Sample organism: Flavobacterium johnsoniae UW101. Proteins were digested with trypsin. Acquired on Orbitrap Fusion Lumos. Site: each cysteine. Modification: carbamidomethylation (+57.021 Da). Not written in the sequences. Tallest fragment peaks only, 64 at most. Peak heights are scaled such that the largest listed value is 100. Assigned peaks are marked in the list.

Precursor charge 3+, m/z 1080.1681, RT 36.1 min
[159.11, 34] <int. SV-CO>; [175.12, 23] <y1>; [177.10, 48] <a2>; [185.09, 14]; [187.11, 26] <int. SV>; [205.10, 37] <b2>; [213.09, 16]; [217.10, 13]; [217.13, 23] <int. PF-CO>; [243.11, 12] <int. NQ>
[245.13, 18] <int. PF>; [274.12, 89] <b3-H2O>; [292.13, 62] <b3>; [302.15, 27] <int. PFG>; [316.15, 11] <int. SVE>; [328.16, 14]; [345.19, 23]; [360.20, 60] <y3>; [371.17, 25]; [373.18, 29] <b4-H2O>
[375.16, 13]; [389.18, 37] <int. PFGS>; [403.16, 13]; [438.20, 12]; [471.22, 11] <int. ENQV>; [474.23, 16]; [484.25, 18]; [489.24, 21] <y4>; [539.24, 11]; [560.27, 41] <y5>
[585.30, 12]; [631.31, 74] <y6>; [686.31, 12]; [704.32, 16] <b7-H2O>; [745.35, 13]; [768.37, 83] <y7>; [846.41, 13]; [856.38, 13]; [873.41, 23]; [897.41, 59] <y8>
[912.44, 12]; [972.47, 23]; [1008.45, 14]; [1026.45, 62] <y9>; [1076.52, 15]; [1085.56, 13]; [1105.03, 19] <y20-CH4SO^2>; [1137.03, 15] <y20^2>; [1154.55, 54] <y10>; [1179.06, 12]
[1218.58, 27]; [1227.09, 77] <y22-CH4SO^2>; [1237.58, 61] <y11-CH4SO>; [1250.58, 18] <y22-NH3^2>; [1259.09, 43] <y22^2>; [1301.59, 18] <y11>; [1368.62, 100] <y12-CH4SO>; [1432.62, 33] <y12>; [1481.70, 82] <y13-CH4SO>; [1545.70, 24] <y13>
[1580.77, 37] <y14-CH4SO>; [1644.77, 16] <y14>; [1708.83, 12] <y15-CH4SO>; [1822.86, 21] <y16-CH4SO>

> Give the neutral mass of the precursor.
The expression (m/z − 1.00728) × 3 evaluates to 3237.482 Da.

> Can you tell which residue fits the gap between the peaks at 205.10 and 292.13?
The gap is 87.03, which matches serine (S), residue mass 87.03.

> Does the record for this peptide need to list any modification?
Yes, as follows: oxidation on M19.

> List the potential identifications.
GFSVETTPFGSIENQVIMM(ox)KEEHAAEGQR
Match probability: 85%
Could also be: GFSVETTPFGSIENQVIM(ox)MKEEHAAEGQR (10%)
The doubt is over which residue is modified.

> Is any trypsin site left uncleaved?
1 skipped, after K20.

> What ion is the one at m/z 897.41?
That peak, m/z 897.41, is y8: the last 8 residues (EHAAEGQR), charge 1+.